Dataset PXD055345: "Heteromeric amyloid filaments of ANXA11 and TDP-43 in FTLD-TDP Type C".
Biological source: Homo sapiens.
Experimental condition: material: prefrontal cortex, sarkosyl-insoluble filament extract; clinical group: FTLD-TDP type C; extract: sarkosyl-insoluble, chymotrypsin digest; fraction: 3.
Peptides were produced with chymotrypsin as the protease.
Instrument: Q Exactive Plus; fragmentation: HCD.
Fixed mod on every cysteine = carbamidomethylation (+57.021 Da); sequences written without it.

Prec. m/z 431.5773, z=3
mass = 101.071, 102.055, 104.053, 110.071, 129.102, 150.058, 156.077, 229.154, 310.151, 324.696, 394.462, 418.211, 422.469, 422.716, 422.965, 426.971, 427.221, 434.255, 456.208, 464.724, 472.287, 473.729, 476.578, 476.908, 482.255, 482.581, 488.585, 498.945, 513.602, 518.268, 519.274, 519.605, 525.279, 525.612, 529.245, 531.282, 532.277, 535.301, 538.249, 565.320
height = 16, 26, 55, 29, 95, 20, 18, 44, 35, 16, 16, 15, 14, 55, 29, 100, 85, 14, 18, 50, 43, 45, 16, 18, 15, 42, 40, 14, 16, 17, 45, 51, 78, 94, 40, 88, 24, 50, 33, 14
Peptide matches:
  RHVTAQQPSRL 50%
Precursor neutral mass: 1291.710 Da
Matched peaks: immonium Q 101.071 | immonium H 110.071 | y4 472.287 | b5 565.320